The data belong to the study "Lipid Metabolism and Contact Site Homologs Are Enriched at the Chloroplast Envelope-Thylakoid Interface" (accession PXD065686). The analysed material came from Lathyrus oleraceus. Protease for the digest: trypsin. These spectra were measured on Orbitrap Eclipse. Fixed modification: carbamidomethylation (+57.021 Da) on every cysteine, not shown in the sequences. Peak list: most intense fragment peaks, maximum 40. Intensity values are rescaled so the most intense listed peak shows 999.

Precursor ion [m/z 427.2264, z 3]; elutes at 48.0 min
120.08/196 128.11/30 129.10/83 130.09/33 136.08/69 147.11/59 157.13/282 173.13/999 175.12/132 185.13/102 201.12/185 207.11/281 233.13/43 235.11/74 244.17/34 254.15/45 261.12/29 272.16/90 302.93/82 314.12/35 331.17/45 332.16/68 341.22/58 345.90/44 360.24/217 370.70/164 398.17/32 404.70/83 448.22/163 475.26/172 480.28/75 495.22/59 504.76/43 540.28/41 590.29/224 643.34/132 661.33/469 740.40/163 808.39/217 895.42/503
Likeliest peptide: SLALSFADDGKR 99%
Formula: C55H90N16O19 | Calculated monoisotopic mass: 1278.6568 Da | Mass error: +0.4 ppm | Source protein: adenylate kinase (KIW84_010529, A0A9D5BE43) | Protein positions: 377-388 | Protein's organism: Pisum sativum | Neutral mass: 1278.657 Da | Order taken from the database: S1-L2, G10-K11
Assignments: 120.08 = Imm-F; 157.13 = int(LA-CO); 173.13 = a2; 175.12 = y1; 185.13 = int(LA); 201.12 = b2; 207.11 = int(SF-CO); 235.11 = int(SF); 244.17 = a3; 254.15 = b3-H2O; 272.16 = b3; 331.17 = y6++; 360.24 = y3; 404.70 = y7++; 448.22 = y8++; 475.26 = y4; 504.76 = y9++; 540.28 = y10++; 590.29 = y5; 661.33 = y6; 808.39 = y7; 895.42 = y8